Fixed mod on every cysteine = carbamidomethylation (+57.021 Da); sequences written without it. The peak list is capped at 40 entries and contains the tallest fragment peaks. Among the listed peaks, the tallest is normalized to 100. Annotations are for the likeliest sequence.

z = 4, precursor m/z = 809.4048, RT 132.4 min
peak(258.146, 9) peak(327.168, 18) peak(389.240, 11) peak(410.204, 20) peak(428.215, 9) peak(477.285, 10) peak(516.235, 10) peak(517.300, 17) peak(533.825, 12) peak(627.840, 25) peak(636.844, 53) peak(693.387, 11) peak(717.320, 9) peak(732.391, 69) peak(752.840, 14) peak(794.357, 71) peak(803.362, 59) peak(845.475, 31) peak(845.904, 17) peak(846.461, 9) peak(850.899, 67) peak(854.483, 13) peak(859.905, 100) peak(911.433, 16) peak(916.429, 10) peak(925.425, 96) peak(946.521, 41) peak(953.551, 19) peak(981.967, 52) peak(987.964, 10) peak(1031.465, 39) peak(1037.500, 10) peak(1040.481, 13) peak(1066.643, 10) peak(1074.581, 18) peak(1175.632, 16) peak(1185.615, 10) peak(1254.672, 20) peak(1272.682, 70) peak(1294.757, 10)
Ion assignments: 389.240 is y3+ | 517.300 is y5+ | 732.391 is y7+ | 845.475 is y8+ | 946.521 is y9+ | 1074.581 is y10+ | 1175.632 is y11+ | 1272.682 is y12+ | 636.844 is y12++ | 693.387 is y13++ | 1037.500 is b10+ | 717.320 is b14++ | 752.840 is b15++ | 803.362 is b16++ | 859.905 is b17++ | 925.425 is b18++ | 981.967 is b19++ | 258.146 is y2-H2O+ | 1254.672 is y12-H2O+ | 627.840 is y12-H2O++ | 794.357 is b16-H2O++ | 850.899 is b17-H2O++ | 327.168 is PTQ internal | 428.215 is PTQT internal
Possible sequences:
* ISEHVEDAGVHSGDATLMLPTQTISQGAIEK - strong
Modified residues: none | Chemical formula: C137H224N38O50S | Theoretical neutral mass: 3233.5874 Da | Mass error: +0.8 ppm | Explained intensity: 80% | Cleavages seen: 14 of 30 | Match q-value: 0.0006 | Specificity: one end was not made by the enzyme | Order not fixed by the main ion series: I1-V10, H11-D14, S25-Q26, G27-A28, I29-K31

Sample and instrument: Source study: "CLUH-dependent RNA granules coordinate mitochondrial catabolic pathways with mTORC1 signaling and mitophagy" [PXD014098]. Sampled organism(s): Mus musculus. The sample: material: primary hepatocytes; genotype: liver-specific Cluh knockout. The peptides result from digestion with trypsin. Recorded with HCD fragmentation (instrument: Q Exactive).